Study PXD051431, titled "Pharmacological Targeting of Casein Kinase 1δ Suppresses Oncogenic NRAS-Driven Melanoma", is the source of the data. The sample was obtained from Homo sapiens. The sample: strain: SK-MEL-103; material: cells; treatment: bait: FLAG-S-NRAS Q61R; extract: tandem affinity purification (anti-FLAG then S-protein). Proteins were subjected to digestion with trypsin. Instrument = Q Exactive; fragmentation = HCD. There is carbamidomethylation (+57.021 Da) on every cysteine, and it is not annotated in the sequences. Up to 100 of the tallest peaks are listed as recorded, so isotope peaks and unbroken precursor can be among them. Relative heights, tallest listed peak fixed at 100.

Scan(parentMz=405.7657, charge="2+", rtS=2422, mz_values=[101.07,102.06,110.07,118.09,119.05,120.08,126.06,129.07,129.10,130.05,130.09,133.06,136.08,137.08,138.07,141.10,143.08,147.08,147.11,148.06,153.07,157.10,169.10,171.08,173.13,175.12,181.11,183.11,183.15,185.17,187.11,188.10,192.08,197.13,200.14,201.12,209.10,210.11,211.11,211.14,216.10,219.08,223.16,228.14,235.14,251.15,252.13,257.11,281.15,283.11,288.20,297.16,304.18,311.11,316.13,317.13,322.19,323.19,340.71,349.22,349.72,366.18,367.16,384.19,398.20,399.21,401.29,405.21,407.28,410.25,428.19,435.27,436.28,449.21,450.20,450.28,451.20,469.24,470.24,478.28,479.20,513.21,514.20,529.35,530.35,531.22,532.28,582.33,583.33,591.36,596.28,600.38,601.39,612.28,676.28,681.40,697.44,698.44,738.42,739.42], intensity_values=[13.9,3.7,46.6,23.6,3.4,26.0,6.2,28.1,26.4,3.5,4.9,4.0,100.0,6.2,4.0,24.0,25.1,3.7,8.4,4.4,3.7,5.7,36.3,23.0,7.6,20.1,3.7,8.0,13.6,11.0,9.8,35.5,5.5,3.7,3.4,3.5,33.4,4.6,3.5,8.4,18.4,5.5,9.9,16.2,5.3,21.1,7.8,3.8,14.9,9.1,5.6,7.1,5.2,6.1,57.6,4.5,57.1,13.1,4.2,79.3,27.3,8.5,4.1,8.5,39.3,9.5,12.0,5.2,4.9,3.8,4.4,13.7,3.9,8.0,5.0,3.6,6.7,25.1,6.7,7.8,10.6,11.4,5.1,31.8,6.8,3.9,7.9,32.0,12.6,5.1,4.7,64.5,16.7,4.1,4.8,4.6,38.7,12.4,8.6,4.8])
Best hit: LPAQLLR (prob. 0.99)
Formula: C37H67N11O9 | Precursor mass error: +5.6 ppm | Matched intensity: 25% | Backbone bonds with an ion: 6 of 6 | Source protein: Amino acid transporter heavy chain SLC3A2 (SLC3A2, P08195) | Residues: 445-451 | Precursor neutral mass: 809.517 Da
Ions assigned: 101.07 = Q immonium, 175.12 = y(1), 183.15 = a(2), 211.14 = b(2), 288.20 = y(2), 297.16 = int PAQ, 340.71 = y(6)-NH3²⁺, 349.22 = y(6)²⁺, 349.72 = y(6)²⁺ M+1, 401.29 = y(3), 529.35 = y(4), 530.35 = y(4) M+1, 600.38 = y(5), 601.39 = y(5) M+1, 697.44 = y(6), 698.44 = y(6) M+1